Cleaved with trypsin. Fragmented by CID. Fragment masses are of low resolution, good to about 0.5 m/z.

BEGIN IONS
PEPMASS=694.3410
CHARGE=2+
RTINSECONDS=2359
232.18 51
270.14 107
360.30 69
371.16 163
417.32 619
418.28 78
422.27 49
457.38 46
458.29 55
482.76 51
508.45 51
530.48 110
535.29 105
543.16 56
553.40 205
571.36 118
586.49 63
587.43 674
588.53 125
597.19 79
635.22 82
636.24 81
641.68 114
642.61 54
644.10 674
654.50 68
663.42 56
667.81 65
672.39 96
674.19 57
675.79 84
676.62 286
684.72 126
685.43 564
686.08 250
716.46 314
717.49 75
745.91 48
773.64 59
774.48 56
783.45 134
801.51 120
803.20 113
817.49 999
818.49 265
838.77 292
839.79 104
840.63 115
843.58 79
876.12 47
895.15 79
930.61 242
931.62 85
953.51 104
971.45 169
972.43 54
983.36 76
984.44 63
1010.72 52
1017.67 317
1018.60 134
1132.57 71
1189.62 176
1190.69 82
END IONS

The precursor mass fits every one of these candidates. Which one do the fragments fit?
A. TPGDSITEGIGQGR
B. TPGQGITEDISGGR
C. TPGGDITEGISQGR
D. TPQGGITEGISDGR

The answer is TPGDSITEGIGQGR, option A.

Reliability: very high, 99%
Peak annotations: 232.18 -> y2 | 360.30 -> y3 | 371.16 -> b4 | 417.32 -> y4 | 418.28 -> y4 isotope | 458.29 -> b5 | 530.48 -> y5 | 553.40 -> b6-H2O | 571.36 -> b6 | 587.43 -> y6 | 588.53 -> y6 isotope | 644.10 -> y13++ | 654.50 -> b7-H2O | 672.39 -> b7 | 685.43 -> parent-H2O++ | 716.46 -> y7 | 717.49 -> y7 isotope | 783.45 -> b8-H2O | 801.51 -> b8 | 817.49 -> y8 | 818.49 -> y8 isotope | 930.61 -> y9 | 931.62 -> y9 isotope | 953.51 -> b10-H2O | 971.45 -> b10 | 972.43 -> b10 isotope | 1017.67 -> y10 | 1018.60 -> y10 isotope | 1132.57 -> y11 | 1189.62 -> y12 | 1190.69 -> y12 isotope